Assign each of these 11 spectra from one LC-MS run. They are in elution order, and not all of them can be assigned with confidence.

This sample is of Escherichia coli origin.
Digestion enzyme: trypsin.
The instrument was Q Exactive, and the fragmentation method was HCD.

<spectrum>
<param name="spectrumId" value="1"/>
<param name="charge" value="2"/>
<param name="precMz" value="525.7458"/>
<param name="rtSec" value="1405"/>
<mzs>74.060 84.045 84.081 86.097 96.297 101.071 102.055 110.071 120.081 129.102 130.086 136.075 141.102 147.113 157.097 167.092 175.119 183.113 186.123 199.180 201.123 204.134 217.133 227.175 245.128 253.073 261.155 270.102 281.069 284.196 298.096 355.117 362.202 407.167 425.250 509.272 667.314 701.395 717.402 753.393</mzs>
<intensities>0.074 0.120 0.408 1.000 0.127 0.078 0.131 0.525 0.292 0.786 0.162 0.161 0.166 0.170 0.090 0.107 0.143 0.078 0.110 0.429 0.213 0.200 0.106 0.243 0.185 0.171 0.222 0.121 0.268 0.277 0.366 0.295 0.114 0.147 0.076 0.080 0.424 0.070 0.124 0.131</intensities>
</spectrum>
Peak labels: no ion series assigned
Match: no confident match

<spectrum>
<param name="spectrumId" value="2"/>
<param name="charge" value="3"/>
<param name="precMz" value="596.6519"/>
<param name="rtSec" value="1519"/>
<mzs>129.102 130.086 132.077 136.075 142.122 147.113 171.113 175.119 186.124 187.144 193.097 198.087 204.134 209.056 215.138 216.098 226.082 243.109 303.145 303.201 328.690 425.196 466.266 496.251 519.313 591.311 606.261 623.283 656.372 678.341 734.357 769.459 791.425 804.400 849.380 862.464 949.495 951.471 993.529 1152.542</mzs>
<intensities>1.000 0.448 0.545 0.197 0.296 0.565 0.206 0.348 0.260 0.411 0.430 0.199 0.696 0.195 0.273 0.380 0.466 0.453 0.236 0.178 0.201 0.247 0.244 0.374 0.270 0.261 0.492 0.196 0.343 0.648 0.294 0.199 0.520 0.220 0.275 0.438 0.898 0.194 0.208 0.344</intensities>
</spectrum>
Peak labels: y1 = 147.113 | y2 = 204.134 | y5 = 519.313 | y6 = 656.372 | y6++ = 328.690 | y7 = 769.459 | b6 = 849.380 | b6++ = 425.196 | y1-H2O = 129.102 | y1-NH3 = 130.086 | y2-H2O = 186.124 | b2-NH3 = 303.145 | immonium Y = 136.075
Match: YRNDK(cm)NGIIHTTIGK
Conf.: unlikely, 35%
Runners-up: anything else (likely, 65%)

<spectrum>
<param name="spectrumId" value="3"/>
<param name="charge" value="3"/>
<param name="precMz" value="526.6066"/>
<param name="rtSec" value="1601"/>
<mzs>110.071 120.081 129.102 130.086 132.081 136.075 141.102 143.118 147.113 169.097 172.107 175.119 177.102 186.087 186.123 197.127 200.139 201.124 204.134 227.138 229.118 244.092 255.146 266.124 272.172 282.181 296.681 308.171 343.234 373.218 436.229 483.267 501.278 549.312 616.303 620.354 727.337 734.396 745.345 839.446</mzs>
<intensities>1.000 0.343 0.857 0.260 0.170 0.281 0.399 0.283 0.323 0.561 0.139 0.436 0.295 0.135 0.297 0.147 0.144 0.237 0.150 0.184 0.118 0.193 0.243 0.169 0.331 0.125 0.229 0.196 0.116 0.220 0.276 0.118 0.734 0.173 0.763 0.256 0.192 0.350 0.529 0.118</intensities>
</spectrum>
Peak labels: y1 = 175.119 | y2 = 272.172 | y3 = 373.218 | y4 = 501.278 | y5 = 616.303 | y6 = 745.345 | b3 = 308.171 | b4 = 436.229 | b5 = 549.312 | b6 = 620.354 | b7 = 734.396 | y2-NH3 = 255.146 | y4-H2O = 483.267 | y6-H2O = 727.337 | a2 = 143.118 | int. AN = 186.087 | int. VE-CO = 201.124 | int. VE = 229.118 | int. N(deam)Q = 244.092 | int. HQ = 266.124 | immonium H = 110.071
Match: GIHQLANVEN(deam)QTPR
Conf.: confident, 99%
Theoretical neutral mass: 1576.7958 Da | Cleavages seen: 11 of 13 | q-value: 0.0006 | Taxon: Escherichia coli

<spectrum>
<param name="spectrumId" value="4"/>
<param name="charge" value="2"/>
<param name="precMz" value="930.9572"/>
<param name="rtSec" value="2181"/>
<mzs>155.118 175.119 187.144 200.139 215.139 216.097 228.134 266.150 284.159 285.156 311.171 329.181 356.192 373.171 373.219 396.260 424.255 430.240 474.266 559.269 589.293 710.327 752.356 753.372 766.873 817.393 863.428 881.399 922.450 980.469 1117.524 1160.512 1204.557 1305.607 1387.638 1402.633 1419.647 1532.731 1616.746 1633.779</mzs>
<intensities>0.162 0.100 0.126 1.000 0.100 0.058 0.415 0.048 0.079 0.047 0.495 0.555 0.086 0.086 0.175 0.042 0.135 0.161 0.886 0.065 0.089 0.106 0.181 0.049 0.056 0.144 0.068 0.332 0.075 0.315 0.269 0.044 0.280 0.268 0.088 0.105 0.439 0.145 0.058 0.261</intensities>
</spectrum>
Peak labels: y1 = 175.119 | y3 = 373.219 | y4 = 474.266 | y5 = 589.293 | y6 = 752.356 | y7 = 881.399 | y8 = 980.469 | y9 = 1117.524 | y9++ = 559.269 | y10 = 1204.557 | y11 = 1305.607 | y12 = 1419.647 | y12++ = 710.327 | y13 = 1532.731 | y13++ = 766.873 | y14 = 1633.779 | y14++ = 817.393 | b2 = 228.134 | b3 = 329.181 | b12 = 1387.638 | y3-NH3 = 356.192 | y12-NH3 = 1402.633 | y14-NH3 = 1616.746 | b3-H2O = 311.171 | b4-H2O = 424.255 | b8-H2O = 863.428 | a2 = 200.139 | precursor-NH3++ = 922.450 | int. IT-CO = 187.144 | int. IT = 215.139 | int. NT = 216.097
Match: (cam)-GITINTSHVEYDTPTR
Conf.: likely, 70%
Runners-up: anything else (unlikely, 30%)

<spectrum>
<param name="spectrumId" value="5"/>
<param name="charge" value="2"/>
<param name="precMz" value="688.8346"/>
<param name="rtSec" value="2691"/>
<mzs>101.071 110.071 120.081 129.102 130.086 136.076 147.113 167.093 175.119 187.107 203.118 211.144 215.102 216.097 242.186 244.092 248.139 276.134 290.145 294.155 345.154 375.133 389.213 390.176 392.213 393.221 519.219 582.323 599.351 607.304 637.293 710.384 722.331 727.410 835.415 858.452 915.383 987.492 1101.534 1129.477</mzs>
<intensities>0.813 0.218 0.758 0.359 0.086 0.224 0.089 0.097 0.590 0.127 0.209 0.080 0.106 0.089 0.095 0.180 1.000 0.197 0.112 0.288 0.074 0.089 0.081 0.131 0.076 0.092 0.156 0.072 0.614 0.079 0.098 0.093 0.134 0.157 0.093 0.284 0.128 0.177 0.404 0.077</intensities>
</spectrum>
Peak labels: y1 = 175.119 | y2 = 290.145 | y3 = 389.213 | y5 = 599.351 | y6 = 727.410 | y7 = 858.452 | y8 = 987.492 | y9 = 1101.534 | b2 = 276.134 | b3 = 390.176 | b4 = 519.219 | y5-NH3 = 582.323 | y6-NH3 = 710.384 | a1 = 101.071 | a2 = 248.139 | int. VD-CO = 187.107 | int. PI = 211.144 | int. VD = 215.102 | int. NE-CO = 216.097 | int. NE = 244.092 | int. NEM = 375.133 | immonium F = 120.081
Match: (cam)-AFNEMQPIVDR
Conf.: likely, 70%
Runners-up: anything else (unlikely, 30%)

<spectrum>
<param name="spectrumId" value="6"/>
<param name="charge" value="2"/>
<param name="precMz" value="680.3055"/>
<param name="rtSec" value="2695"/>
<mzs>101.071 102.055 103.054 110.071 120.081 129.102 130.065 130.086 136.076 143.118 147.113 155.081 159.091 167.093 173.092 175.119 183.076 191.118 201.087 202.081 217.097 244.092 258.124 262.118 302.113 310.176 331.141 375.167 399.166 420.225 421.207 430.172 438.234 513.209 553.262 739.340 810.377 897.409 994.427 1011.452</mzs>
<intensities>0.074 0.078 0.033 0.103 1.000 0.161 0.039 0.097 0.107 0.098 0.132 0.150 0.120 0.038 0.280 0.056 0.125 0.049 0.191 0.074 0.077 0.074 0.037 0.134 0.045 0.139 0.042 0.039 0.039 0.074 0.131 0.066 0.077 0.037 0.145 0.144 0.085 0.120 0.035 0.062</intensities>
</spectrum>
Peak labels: y1 = 147.113 | y2 = 310.176 | y3 = 438.234 | y4 = 553.262 | y5 = 739.340 | y6 = 810.377 | y7 = 897.409 | y8 = 1011.452 | b2 = 201.087 | y1-H2O = 129.102 | y1-NH3 = 130.086 | y3-H2O = 420.225 | y3-NH3 = 421.207 | y8-NH3 = 994.427 | b2-H2O = 183.076 | a1 = 102.055 | a2 = 173.092 | int. NS = 202.081 | int. DQ = 244.092 | int. AW = 258.124 | int. FN = 262.118 | int. WD = 302.113 | int. WDQ = 430.172 | immonium Q = 101.071 | immonium F = 120.081 | immonium Y = 136.076 | immonium W = 159.091
Match: EAFNSAWDQYK picked at isotope +1
Conf.: confident, 99%
Theoretical neutral mass: 1357.5939 Da | Cleavages seen: 9 of 10 | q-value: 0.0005 | Taxon: Escherichia coli

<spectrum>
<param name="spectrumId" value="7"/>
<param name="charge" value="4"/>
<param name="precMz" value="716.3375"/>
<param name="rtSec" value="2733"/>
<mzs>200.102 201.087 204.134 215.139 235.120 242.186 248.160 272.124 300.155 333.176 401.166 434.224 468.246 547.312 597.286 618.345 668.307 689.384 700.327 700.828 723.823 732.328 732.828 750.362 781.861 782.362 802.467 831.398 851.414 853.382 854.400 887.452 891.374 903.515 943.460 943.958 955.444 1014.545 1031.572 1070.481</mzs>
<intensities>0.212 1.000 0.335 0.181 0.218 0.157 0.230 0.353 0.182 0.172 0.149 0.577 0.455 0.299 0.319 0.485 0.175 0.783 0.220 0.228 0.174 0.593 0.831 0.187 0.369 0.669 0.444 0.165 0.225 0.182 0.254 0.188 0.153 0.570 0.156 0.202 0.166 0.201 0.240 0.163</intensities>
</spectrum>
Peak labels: y2 = 248.160 | y4 = 468.246 | y5 = 597.286 | y7 = 854.400 | y8 = 955.444 | y9 = 1070.481 | b2 = 215.139 | b12++ = 732.328 | b13++ = 781.861 | b14++ = 831.398 | b12-NH3++ = 723.823 | b12++ M+1 = 732.828 | b13++ M+1 = 782.362
Match: LTM(ox)QHAQQHGWEVVQDTAWEGYTK picked at isotope +3
Conf.: probable, 90%
Theoretical neutral mass: 2858.3082 Da | Cleavages seen: 10 of 23 | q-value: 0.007 | Taxon: Escherichia coli

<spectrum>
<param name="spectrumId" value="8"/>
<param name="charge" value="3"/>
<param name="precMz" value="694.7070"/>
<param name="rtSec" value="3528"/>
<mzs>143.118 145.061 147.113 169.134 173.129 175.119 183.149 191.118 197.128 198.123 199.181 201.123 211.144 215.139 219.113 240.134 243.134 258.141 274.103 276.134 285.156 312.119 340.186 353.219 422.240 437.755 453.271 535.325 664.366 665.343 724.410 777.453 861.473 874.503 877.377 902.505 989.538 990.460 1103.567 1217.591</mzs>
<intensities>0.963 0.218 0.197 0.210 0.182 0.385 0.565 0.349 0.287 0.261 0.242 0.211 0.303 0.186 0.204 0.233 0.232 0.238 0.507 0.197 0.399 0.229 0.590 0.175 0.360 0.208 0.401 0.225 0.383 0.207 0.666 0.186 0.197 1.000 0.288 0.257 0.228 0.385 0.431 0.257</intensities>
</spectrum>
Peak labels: y1 = 175.119 | y9 = 902.505 | y10 = 989.538 | b2 = 219.113 | a2 = 191.118
Match: AFDGKLPISYSGGASQLTIR picked at isotope +1
Conf.: probable, 85%
Runners-up: anything else (unlikely, 15%)
Theoretical neutral mass: 2080.0953 Da | Cleavages seen: 4 of 19 | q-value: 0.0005 | Taxon: Escherichia coli

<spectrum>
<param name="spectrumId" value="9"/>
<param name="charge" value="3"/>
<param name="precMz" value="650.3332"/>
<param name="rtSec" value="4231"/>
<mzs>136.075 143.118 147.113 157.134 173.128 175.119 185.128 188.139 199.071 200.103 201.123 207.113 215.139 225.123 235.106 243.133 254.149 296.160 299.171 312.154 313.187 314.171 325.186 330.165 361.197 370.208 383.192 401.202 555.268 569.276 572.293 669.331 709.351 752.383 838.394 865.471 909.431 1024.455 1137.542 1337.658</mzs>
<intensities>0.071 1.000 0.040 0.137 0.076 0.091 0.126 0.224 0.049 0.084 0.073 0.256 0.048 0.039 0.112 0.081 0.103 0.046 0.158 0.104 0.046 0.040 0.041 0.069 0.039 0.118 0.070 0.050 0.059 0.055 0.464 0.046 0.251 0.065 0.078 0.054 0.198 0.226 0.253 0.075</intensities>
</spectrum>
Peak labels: y1 = 175.119 | y2 = 361.197 | y4 = 572.293 | y5 = 709.351 | y6 = 838.394 | y7 = 909.431 | y8 = 1024.455 | y9 = 1137.542 | y9++ = 569.276 | y11 = 1337.658 | y11++ = 669.331 | b2 = 299.171 | b3 = 370.208 | y4-NH3 = 555.268 | a1 = 143.118 | int. AL-CO = 157.134 | int. SI-CO = 173.128 | int. AL = 185.128 | int. QA = 200.103 | int. SI = 201.123 | int. LE-CO = 215.139 | int. LE-H2O = 225.123 | int. LE = 243.133 | int. ALE-H2O = 296.160 | int. LES-H2O = 312.154 | int. QAL = 313.187 | int. ALE = 314.171 | int. LES = 330.165 | int. ALES = 401.202
Match: (cam)-IQALESILDAEHPNWR
Conf.: likely, 70%
Runners-up: anything else (unlikely, 30%)

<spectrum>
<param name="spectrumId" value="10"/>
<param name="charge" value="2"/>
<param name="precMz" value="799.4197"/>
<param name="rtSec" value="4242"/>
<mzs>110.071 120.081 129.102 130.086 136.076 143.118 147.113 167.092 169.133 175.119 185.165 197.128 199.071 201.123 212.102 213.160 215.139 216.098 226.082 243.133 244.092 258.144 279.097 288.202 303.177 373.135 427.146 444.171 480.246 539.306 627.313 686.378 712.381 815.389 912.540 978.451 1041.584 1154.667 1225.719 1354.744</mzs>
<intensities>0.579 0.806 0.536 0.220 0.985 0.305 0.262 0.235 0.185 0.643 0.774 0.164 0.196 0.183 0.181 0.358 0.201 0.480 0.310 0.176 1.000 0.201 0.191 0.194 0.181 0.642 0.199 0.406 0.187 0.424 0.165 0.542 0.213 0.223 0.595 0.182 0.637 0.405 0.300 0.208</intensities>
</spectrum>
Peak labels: y1 = 175.119 | y2 = 288.202 | y4 = 539.306 | y5 = 686.378 | y7 = 912.540 | y8 = 1041.584 | y9 = 1154.667 | y11 = 1354.744 | b2 = 244.092 | b3 = 373.135 | b4 = 444.171 | b2-H2O = 226.082 | b4-NH3 = 427.146 | a2 = 216.098 | int. LE-CO = 215.139 | int. LE = 243.133 | immonium H = 110.071 | immonium F = 120.081
Match: NEEALELLFGH(cam)LR
Conf.: likely, 75%
Runners-up: anything else (unlikely, 25%)

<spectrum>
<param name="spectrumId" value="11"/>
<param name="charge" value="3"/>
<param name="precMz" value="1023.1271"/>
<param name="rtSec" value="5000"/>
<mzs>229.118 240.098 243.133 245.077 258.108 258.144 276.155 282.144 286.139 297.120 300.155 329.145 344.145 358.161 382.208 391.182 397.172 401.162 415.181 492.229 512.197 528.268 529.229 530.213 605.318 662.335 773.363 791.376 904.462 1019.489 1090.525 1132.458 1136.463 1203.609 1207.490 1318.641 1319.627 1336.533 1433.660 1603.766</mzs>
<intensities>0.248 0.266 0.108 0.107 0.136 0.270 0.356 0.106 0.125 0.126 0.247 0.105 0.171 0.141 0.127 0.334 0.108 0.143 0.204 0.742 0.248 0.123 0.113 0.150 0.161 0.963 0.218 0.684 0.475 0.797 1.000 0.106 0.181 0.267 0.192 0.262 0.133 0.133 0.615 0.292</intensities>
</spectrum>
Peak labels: y2 = 276.155 | y3 = 391.182 | y4 = 492.229 | y5 = 605.318 | y6 = 662.335 | y7 = 791.376 | y8 = 904.462 | y9 = 1019.489 | y10 = 1090.525 | y11 = 1203.609 | y12 = 1318.641 | y13 = 1433.660 | y15 = 1603.766 | b8 = 1136.463 | b9 = 1207.490 | b10 = 1336.533 | y2-H2O = 258.144 | y7-H2O = 773.363 | int. DL = 229.118 | int. EQ-H2O = 240.098 | int. LE = 243.133 | int. ED = 245.077 | int. EQ = 258.108 | int. GID = 286.139 | int. DLA = 300.155 | int. AEQ = 329.145 | int. IDD = 344.145 | int. LED = 358.161 | int. DDLA = 415.181
Match: GVC(gsh)TLEDLAEQGIDDLADIEGLTDEK
Conf.: likely, 80%
Runners-up: anything else (unlikely, 20%)